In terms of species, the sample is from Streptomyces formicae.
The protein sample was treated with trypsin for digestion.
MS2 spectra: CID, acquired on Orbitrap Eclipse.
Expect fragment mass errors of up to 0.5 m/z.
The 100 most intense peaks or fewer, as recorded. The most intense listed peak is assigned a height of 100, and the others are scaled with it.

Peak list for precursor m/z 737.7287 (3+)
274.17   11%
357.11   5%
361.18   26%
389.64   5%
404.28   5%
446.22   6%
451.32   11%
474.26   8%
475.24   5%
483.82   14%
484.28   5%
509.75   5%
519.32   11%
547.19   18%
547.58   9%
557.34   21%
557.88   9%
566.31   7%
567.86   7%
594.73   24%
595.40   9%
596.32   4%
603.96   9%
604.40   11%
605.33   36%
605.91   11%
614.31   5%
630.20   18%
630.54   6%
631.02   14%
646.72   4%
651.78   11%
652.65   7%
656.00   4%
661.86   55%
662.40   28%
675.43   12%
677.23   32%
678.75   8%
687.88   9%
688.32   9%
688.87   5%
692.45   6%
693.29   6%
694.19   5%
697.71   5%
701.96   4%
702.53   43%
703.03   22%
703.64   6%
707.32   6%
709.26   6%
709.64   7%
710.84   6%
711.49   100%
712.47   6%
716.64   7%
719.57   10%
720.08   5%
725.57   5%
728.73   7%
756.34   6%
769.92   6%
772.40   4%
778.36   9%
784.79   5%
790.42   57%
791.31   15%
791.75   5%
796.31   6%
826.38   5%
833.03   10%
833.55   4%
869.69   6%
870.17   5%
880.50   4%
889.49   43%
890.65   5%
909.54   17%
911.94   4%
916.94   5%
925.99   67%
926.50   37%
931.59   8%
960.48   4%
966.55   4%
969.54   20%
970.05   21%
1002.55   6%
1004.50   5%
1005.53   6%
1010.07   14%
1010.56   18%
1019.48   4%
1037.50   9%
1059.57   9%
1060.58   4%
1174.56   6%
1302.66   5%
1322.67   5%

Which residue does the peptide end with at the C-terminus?
Arginine [R].

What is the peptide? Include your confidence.
(+304.21)-VASFSIGADGLVDQWSVR, probability 99%

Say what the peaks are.
274.17,y2+
361.18,y3+
404.28,b1+
483.82,b7++
519.32,b8++
547.19,y4+
605.33,b10++
651.78,y12++
661.86,b11++
675.43,y5+
702.53,b12-H2O++
711.49,b12++
772.40,y6-H2O+
778.36,b5-H2O+
790.42,y6+
791.31,y6+ 13C
833.03,b14++
889.49,y7+
890.65,y7+ 13C
909.54,b6+
925.99,b15++
966.55,b7+
969.54,b16++
1002.55,y8+
1010.07,b17-H2O++
1037.50,b8+
1059.57,y9+
1060.58,y9+ 13C
1174.56,y10+
1302.66,y12+
1322.67,b11+

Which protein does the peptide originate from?
Serine phosphatase RsbU, regulator of sigma subunit (KY5_5192, A0A291QEI0), residues 62 to 79.